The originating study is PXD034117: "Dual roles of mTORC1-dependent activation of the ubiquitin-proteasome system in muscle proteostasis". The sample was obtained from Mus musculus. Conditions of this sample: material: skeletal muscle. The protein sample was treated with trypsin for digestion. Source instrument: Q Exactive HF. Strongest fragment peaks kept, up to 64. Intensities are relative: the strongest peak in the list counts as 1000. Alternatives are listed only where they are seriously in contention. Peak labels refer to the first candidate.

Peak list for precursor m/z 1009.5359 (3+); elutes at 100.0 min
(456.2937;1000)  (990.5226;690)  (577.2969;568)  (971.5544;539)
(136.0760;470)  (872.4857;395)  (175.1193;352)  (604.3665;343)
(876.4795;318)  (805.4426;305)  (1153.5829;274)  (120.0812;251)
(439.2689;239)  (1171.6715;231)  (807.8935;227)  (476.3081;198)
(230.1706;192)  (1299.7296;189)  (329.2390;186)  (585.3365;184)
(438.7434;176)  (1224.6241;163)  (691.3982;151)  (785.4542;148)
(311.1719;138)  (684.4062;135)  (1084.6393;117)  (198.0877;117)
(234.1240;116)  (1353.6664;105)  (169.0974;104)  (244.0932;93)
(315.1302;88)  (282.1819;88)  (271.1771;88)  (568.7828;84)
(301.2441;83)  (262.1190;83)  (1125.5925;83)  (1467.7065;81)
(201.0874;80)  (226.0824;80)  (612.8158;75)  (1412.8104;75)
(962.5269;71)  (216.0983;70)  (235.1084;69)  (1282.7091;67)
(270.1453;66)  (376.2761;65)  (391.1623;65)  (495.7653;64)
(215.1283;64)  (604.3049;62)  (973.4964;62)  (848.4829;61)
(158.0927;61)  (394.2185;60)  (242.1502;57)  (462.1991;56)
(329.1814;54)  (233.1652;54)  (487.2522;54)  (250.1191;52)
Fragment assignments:
456.29	y4
990.52	b7
971.55	y9
136.08	imm. Y
872.49	y8
175.12	y1
604.37	b3
876.48	b6
805.44	b5
1153.58	b8
120.08	imm. F
439.27	y4-NH3
1171.67	y11
476.31	b2
230.17	whole tag
1299.73	y12
329.24	b1
585.34	y5
1224.62	b9
691.40	b4
785.45	y7
311.17	internal IQS-H2O
684.41	y6
1084.64	y10
198.09	internal QS-H2O
234.12	internal NF-CO
1353.67	b10
169.10	internal PA
244.09	internal EN
315.13	internal AEN
282.18	internal PAL
271.18	y2-NH3
301.24	a1
262.12	internal NF
1125.59	a8
1467.71	b11
201.09	internal AE
226.08	internal EN-H2O
1412.81	y13
962.53	a7
216.10	internal QS
235.11	internal YA
1282.71	y12-NH3
391.16	internal ENF
973.50	b7-NH3
848.48	a6
158.09	y1-NH3
242.15	internal IQ
462.20	internal AENF
329.18	internal IQS
Proposed sequence: (+229.16)-VFQSNANYAENFIQSIVSTVEPALR
Confidence: 99%
Modifications: a TMT 6/10/11-plex tag on the N-terminus; Elemental formula: C133[13C]4H213N34[15N]O42; Theoretical neutral mass: 3025.5712 Da; Precursor error: +4.8 ppm; Share of listed intensity explained: 85%; Backbone bonds with an ion: 22 of 24; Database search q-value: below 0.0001; Protein match: Phosphoglucomutase-1 (Pgm1, Q9D0F9); Species: Mus musculus; Precursor neutral mass: 3025.586 Da; Order taken from the database: P22-L24